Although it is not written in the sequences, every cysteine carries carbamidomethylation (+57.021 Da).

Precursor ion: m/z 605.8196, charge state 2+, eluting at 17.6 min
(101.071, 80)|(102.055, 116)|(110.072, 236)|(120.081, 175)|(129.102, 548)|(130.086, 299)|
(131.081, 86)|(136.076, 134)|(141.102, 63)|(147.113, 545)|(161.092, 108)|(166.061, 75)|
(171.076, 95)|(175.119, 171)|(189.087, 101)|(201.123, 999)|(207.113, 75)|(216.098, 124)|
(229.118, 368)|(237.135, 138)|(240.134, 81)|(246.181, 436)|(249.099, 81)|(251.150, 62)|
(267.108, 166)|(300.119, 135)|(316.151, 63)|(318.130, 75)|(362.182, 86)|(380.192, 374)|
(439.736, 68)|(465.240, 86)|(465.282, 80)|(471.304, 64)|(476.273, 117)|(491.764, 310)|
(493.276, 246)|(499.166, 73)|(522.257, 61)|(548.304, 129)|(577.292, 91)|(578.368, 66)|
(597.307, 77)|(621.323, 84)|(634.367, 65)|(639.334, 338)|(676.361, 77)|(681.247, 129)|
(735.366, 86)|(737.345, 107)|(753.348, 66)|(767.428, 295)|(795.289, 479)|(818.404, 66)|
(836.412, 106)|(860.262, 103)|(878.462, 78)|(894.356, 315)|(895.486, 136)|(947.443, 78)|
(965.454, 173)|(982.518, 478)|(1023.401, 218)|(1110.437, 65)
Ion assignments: 147.113 y1+ +K; 246.181 y2+ +V; 476.273 y4+ +TE; 639.334 y5+ +Y; 767.428 y6+ +K; 895.486 y7+ +Q; 982.518 y8+ +S; 491.764 y8++; 548.304 y9++ +L; 229.118 b2+ +DL; 316.151 b3+ +S; 735.366 b6+ +QKY; 836.412 b7+ +T; 965.454 b8+ +E; 129.102 y1-H2O+; 130.086 y1-NH3+; 621.323 y5-H2O+; 878.462 y7-NH3+; 439.736 y7-NH3++; 818.404 b7-H2O+; 947.443 b8-H2O+; 201.123 a2+; 597.307 precursor-NH3++; 216.098 internal SQ; 522.257 internal KYTE; 101.071 imm. Q; 102.055 imm. E; 136.076 imm. Y
Peptide: DLSQKYTEVK (prob. 0.99)
Modified residues: none
Explained intensity: 58%
Backbone bonds with an ion: 9 of 9
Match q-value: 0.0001

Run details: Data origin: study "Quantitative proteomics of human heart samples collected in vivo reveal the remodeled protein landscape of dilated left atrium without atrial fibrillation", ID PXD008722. Derived from Homo sapiens. Recorded for this sample: material: right atrium biopsy; clinical group: mitral valve regurgitation; fraction: 8. The digest was prepared with trypsin. The instrument was Q Exactive, and the fragmentation method was HCD.